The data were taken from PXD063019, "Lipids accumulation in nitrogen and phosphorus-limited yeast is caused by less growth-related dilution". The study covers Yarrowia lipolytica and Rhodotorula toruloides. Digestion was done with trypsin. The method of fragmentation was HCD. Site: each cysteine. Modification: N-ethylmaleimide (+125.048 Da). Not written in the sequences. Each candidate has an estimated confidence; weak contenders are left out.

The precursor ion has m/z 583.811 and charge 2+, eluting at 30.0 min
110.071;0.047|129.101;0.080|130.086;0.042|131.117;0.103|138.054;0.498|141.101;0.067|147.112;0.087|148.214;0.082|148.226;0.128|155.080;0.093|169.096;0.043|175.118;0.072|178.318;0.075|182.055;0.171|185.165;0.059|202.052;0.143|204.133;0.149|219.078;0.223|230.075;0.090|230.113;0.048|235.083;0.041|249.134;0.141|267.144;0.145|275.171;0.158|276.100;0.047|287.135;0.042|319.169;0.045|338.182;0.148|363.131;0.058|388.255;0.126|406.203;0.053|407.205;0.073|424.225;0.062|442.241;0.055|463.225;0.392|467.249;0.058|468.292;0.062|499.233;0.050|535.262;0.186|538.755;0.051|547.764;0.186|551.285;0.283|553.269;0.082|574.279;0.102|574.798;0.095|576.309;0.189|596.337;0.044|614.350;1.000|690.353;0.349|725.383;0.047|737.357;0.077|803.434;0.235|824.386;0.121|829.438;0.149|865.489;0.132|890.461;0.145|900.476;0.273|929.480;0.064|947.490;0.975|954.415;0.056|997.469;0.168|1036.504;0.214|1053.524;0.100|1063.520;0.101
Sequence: IH[Oxidation]ASQPELAGK
Reliability: 90%
Chemical formula: C50H83N15O17
Order not fixed by the main ion series: S4-Q5, P6-E7
Assignments: y6 at 614.35, y9 at 900.48, y10-NH3 at 1036.50, b5-H2O at 535.26, y3 at 275.17, y8 at 829.44, y2 at 204.13, b3 at 338.18, b2 at 267.14, b2-H2O at 249.13, y4 at 388.26, y10 at 1053.52, precursor-H2O²⁺ at 574.80, y1 at 147.11, b5 at 553.27, y1-H2O at 129.10, b4-H2O at 407.21, y7-NH3 at 725.38, imm. H at 110.07, y6-H2O at 596.34, internal ASQ at 287.14, y1-NH3 at 130.09